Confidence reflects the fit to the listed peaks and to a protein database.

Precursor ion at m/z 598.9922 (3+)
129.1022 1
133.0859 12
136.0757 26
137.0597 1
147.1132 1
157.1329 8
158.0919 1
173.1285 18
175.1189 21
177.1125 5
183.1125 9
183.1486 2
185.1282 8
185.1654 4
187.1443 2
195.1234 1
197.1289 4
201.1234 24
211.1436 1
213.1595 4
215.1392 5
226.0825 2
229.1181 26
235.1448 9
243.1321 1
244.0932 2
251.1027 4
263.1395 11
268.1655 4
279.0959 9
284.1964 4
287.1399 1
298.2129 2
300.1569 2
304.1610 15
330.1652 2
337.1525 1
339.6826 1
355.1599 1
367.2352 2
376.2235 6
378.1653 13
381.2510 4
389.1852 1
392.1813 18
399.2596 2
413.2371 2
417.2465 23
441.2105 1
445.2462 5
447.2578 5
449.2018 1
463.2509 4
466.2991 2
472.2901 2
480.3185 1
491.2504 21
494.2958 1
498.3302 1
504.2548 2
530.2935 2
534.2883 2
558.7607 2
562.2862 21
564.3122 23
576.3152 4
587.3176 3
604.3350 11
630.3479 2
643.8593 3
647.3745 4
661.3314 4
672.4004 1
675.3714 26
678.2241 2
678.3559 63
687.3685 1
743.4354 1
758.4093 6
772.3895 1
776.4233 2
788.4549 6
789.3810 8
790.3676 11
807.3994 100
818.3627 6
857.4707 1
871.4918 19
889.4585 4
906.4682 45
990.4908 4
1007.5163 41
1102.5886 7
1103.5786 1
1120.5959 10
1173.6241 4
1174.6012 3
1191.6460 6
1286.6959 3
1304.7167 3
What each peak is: {"y_1": 175.1189, "y_2": 304.1610, "y_3": 417.2465, "y_4": 564.3122, "y_5": 678.3559, "y_5++": 339.6826, "y_6": 807.3994, "y_7": 906.4682, "y_8": 1007.5163, "y_9": 1120.5959, "y_10": 1191.6460, "y_11": 1304.7167, "b_2": 229.1181, "b_3": 392.1813, "b_4": 491.2504, "b_5": 604.3350, "b_6": 675.3714, "b_7": 788.4549, "y_1-NH3": 158.0919, "y_5-NH3": 661.3314, "y_6-H2O": 789.3810, "y_6-NH3": 790.3676, "y_8-NH3": 990.4908, "y_9-H2O": 1102.5886, "y_9-NH3": 1103.5786, "y_10-H2O": 1173.6241, "y_10-NH3": 1174.6012, "y_10-H2O++": 587.3176, "y_11-H2O++": 643.8593, "b_8-H2O": 871.4918, "a_2": 201.1234, "a_6": 647.3745, "LA-CO internal": 157.1329, "LA internal": 185.1282, "VL-CO internal": 185.1654, "LT-CO internal": 187.1443, "LT-H2O internal": 197.1289, "VL internal": 213.1595, "LT internal": 215.1392, "EN-H2O internal": 226.0825, "YV-CO internal": 235.1448, "LE internal": 243.1321, "EN internal": 244.0932, "DY-CO internal": 251.1027, "YV internal": 263.1395, "DY internal": 279.0959, "VLA internal": 284.1964, "LAL internal": 298.2129, "TVE internal": 330.1652, "YVL internal": 376.2235, "DYV internal": 378.1653, "LALT internal": 399.2596, "YVLA internal": 447.2578, "immonium Y": 136.0757}
Shortlist:
- LDYVLALTVENFLER (99%)
Mods: none | Matched intensity: 82% | Bonds covered: 13 of 14 | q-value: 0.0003 | Measured neutral mass: 1793.955 Da

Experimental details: The sample was taken from Arabidopsis thaliana. Digestion protease: trypsin. These spectra were measured on Q Exactive HF. Fragment peaks have been charge-reduced to 1+ wherever their charge could be determined.